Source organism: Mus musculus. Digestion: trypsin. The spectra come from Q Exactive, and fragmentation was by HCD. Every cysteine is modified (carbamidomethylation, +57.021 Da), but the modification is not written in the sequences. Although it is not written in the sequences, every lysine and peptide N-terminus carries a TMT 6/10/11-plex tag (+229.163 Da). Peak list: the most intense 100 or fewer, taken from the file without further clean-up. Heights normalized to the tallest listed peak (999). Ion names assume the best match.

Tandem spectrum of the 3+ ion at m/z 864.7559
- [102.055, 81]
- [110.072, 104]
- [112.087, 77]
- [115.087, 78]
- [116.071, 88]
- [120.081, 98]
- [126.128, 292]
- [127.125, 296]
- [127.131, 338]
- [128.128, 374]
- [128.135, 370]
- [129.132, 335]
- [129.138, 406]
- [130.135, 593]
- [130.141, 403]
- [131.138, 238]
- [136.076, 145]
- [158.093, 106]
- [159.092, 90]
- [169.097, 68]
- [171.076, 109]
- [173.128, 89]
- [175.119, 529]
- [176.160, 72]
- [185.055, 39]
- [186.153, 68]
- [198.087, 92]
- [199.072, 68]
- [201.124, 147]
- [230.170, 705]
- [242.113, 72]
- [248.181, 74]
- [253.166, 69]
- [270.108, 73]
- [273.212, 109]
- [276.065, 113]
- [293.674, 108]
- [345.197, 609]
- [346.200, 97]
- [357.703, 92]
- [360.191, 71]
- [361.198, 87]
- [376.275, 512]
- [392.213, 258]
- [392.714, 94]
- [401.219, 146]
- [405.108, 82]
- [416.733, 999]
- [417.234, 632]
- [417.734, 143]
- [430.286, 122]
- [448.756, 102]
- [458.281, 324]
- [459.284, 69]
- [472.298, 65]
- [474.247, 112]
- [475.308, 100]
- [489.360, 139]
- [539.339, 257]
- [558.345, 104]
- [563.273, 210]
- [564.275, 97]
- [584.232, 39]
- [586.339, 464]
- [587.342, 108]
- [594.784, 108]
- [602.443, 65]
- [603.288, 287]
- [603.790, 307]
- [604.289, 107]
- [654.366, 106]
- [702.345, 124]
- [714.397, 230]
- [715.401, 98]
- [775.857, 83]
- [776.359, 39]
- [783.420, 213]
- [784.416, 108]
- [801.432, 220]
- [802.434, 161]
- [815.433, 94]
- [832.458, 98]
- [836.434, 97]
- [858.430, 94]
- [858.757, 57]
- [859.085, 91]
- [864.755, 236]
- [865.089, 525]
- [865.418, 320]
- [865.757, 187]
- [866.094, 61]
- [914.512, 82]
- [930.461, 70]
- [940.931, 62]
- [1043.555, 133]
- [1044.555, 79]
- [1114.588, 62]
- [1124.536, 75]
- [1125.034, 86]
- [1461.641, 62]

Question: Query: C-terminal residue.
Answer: Arginine, symbol R.

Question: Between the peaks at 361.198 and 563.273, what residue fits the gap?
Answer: The gap equals 202.075 and corresponds to tryptophan (W) with oxidation, which has a residue mass of 202.074.

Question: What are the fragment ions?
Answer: y1 +R at 175.119, y2 +W at 361.198, y3 +W(ox) at 563.273, y4 2+ +R at 360.191, y5 +L at 832.458, y5 2+ at 416.733, y6 2+ +D at 474.247, y8 2+ +EE at 603.288, y18 2+ at 1124.536, b1 +D at 345.197, b2 +L at 458.281, b3 +Q at 586.339, b4 +Q at 714.397, b5 +S at 801.432, b6 +I at 914.512, b7 +E at 1043.555, b8 +A at 1114.588, y1-NH3 at 158.093, y4-NH3 at 702.345, y5-NH3 at 815.433, y6-NH3 at 930.461, y11-NH3 at 1461.641, b5-H2O at 783.420, a2 at 430.286, a3 at 558.345, p 3+ at 864.755, internal SI-CO at 173.128, internal SI at 201.124, imm E at 102.055, imm R-NH3 at 112.087, imm W at 159.092, intact tag at 230.170, reporter ion at 126.128, reporter ion at 127.125, reporter ion at 127.131, reporter ion at 128.128, reporter ion at 128.135, reporter ion at 129.132, reporter ion at 129.138, reporter ion at 130.135, reporter ion at 130.141, reporter ion at 131.138, b1 M+1 at 346.200, y5 2+ M+1 at 417.234, y5 2+ M+2 at 417.734, b2 M+1 at 459.284, y3 M+1 at 564.275, b3 M+1 at 587.342, y8 2+ M+1 at 603.790, y8 2+ M+2 at 604.289, b4 M+1 at 715.401, b5 M+1 at 802.434, p 3+ M+1 at 865.089, p 3+ M+2 at 865.418, p 3+ M+3 at 865.757, b7 M+1 at 1044.555, y18 2+ M+1 at 1125.034

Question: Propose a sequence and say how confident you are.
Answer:
1. DLQQSIEAASDEEDLRW(ox)WR (85%)
2. DLQQSIEAASDEEDLRWW(ox)R (5%)